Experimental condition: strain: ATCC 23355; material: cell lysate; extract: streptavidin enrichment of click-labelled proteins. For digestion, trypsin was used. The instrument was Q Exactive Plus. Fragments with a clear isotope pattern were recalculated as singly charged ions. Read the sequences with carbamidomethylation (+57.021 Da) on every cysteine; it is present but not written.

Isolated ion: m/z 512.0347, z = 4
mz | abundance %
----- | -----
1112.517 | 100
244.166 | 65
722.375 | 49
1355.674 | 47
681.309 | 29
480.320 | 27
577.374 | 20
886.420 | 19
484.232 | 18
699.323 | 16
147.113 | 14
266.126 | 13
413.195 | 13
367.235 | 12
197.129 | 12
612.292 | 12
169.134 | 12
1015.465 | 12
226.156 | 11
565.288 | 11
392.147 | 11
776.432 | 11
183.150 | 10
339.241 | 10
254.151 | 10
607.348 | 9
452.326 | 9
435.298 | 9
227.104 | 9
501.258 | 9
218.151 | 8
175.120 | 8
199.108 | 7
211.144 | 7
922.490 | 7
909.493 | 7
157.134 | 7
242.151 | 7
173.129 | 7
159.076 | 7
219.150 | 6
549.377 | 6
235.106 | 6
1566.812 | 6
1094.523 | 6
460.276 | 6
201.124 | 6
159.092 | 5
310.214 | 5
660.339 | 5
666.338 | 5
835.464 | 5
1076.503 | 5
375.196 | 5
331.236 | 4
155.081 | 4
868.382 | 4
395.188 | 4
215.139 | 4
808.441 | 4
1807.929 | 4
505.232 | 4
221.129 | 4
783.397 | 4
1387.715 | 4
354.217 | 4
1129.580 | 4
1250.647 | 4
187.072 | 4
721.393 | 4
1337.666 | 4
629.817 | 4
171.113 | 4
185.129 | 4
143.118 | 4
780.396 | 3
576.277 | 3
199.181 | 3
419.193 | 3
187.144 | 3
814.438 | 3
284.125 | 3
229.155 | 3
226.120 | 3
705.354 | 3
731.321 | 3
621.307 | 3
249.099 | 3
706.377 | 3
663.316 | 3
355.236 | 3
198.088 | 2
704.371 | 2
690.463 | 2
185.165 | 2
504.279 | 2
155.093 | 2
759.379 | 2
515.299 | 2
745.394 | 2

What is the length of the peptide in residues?
The peptide has 19 residues.

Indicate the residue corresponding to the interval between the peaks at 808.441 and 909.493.
Between the peaks lies a gap of 101.052, matching threonine (T), for which the residue mass is 101.048.

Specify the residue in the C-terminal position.
Lysine, symbol K.

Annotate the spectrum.
- 147.113: y(1)
- 244.166: y(2)
- 515.299: y(4)
- 808.441: y(7)
- 909.493: y(8)
- 1129.580: y(10)
- 565.288: y(10)^2
- 629.817: y(11)^2
- 1355.674: y(12)
- 783.397: y(14)^2
- 171.113: b(2)
- 367.235: b(4)
- 480.320: b(5)
- 577.374: b(6)
- 690.463: b(7)
- 226.156: y(2)-18
- 621.307: y(11)-17^2
- 1337.666: y(12)-18
- 835.464: b(16)-17^2
- 143.118: a(2)
- 339.241: a(4)
- 452.326: a(5)
- 549.377: a(6)
- 254.151: int GPV
- 284.125: int PEG
- 310.214: int PVL

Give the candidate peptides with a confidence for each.
LGPVLPLPEGYTGHVRDPK - very high